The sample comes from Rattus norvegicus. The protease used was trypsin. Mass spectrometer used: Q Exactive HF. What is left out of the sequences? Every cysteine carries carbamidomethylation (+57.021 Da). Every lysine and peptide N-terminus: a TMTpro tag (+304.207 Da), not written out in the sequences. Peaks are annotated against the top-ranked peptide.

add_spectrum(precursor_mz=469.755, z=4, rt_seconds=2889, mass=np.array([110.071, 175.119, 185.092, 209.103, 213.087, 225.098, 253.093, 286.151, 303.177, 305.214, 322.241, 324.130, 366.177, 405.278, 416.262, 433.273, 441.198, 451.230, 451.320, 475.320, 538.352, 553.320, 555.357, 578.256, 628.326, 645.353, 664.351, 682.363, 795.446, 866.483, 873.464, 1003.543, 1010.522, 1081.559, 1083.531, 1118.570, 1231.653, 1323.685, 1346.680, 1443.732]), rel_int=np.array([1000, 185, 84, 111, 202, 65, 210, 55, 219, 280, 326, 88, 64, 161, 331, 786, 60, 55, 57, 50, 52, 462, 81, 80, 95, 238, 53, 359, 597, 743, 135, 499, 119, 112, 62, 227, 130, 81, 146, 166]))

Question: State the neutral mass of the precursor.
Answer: 1874.991 Da; that is (m/z − 1.00728) times 4.

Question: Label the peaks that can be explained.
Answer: 175.119: y1 +R | 303.177: y2 +Q | 416.262: y3 +L | 553.320: y4 +H | 682.363: y5 +E | 795.446: y6 +L | 866.483: y7 +A | 1003.543: y8 +H | 1118.570: y9 +D | 1231.653: y10 +L | 1346.680: y11 +D | 1443.732: y12 +P | 433.273: b1 +Q | 645.353: b3 +PD | 873.464: b5 +LD | 1010.522: b6 +H | 1081.559: b7 +A | 1323.685: b9 +LE | 286.151: y2-17 | 664.351: y5-18 | 628.326: b3-17 | 405.278: a1 | 185.092: internal PD-28 | 209.103: internal HA | 213.087: internal PD | 225.098: internal DH-28 | 253.093: internal DH | 324.130: internal DHA | 366.177: internal LDH | 441.198: internal PDLD | 451.230: internal HALE | 578.256: internal PDLDH | 110.071: H immonium | 305.214: tag ion

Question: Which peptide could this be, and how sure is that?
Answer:
1. QPDLDHALEHLQR, almost certain, 99%